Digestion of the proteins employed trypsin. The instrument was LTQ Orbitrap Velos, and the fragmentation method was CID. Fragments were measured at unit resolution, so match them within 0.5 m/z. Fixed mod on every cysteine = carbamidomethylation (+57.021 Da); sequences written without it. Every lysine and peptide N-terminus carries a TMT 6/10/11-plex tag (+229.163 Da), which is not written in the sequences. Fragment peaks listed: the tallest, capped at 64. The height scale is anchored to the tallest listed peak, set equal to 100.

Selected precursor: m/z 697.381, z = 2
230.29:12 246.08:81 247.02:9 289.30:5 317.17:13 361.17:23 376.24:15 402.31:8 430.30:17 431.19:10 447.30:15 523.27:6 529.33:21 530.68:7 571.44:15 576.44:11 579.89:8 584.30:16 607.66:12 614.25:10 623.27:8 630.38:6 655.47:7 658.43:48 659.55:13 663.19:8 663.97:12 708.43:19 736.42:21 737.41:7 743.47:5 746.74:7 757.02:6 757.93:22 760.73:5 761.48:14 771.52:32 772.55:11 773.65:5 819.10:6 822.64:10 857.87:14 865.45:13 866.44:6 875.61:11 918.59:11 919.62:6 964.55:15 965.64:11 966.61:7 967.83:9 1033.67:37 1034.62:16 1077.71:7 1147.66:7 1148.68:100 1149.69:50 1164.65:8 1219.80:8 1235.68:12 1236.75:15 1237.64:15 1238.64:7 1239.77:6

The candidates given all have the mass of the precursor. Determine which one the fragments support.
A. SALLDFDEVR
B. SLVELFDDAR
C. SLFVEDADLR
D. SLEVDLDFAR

B
Matched b and y ions stand at 5 for A, 16 for B, 5 for C and 10 for D.

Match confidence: very strong
Labelled peaks:
m/z 1148.68: b8
m/z 246.08: y2
m/z 1149.69: b8 13C
m/z 658.43: b4
m/z 1033.67: b7
m/z 771.52: b5
m/z 361.17: y3
m/z 529.33: b3
m/z 736.42: y6
m/z 430.30: b2
m/z 1034.62: b7 13C
m/z 964.55: y8
m/z 659.55: b4 13C
m/z 865.45: y7
m/z 317.17: b1
m/z 772.55: b5 13C
m/z 918.59: b6
m/z 965.64: y8 13C
m/z 1219.80: b9
m/z 402.31: a2
m/z 623.27: y5
m/z 737.41: y6 13C
m/z 1077.71: y9
m/z 919.62: b6 13C
m/z 630.38: a4
m/z 866.44: y7 13C
m/z 289.30: a1
m/z 743.47: a5